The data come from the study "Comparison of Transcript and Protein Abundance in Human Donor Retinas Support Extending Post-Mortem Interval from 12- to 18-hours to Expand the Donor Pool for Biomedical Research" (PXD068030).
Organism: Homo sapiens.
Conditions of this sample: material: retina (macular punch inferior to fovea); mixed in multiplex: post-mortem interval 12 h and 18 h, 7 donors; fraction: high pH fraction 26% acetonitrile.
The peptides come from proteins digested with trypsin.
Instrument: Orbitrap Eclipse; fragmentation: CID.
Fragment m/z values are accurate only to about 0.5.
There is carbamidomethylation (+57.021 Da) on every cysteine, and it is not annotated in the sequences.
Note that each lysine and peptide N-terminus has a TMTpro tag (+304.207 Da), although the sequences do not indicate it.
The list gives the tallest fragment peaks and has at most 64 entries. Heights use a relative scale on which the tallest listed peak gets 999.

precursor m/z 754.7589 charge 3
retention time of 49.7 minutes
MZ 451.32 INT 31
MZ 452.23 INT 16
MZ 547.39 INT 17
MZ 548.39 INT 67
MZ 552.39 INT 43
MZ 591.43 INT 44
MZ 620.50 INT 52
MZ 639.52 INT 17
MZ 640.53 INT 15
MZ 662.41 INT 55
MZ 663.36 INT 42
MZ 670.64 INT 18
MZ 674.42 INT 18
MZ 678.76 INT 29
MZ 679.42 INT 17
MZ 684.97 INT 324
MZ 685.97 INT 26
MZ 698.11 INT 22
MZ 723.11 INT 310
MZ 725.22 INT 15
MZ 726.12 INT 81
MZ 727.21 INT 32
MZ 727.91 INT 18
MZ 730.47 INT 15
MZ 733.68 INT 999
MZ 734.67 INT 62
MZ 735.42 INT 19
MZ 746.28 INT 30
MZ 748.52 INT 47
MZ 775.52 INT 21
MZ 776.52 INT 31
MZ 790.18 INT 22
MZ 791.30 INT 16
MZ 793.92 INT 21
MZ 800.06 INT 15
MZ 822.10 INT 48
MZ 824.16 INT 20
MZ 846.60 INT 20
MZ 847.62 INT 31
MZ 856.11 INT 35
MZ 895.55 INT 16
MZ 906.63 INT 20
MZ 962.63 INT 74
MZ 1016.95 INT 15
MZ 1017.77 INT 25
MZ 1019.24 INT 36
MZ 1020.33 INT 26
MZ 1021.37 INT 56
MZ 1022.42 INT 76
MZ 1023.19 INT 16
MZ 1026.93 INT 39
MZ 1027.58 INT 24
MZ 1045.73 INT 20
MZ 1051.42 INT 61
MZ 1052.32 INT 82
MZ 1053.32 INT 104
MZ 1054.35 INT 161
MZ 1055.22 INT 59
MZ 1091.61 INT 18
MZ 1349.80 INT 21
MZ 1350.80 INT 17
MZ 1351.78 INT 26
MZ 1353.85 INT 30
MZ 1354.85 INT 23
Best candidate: AEDKEWM[+15.9949]PVTK (confidence 90%)
Modifications: oxidation on M7 | Elemental formula: C83[13C]21H167N17[15N]6O29S | Precursor error: +0.1 ppm | Bonds covered: 7 of 10 | Protein match: Small ribosomal subunit protein uS5 (RPS2, P15880) | Species: Homo sapiens | Stretches of unproven order: A1-D3, P8-V9
Peak annotations: 451.32 y1, 552.39 y2, 591.43 b5 2+, 620.50 b3, 748.52 y4, 822.10 y8 2+, 856.11 b9 2+, 895.55 y5, 1052.32 b4, 1349.80 b6-H2O, 1350.80 b6-H2O 13C